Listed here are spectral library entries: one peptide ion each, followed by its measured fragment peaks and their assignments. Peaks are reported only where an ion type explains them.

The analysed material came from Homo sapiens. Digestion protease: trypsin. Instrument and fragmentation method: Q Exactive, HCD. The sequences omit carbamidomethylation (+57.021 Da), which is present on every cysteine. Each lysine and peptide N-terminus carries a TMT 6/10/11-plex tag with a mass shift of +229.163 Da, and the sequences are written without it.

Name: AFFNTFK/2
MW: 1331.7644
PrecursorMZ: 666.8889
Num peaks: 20
120.081 12 F immonium
230.170 100 tag ion
273.213 26 a1+
301.208 42 b1+
376.276 38 y1+
420.281 16 a2+
448.277 31 b2+
523.345 21 y2+
567.351 9 a3+
595.347 14 b3+
624.393 14 y3+
681.390 6 a4+
709.388 20 b4+
721.402 2 y4-NH3+
738.436 17 y4+
782.442 8 a5+
810.434 9 b5+
885.504 17 y5+
957.497 2 b6+
1032.575 10 y6+
ID confidence: 0.99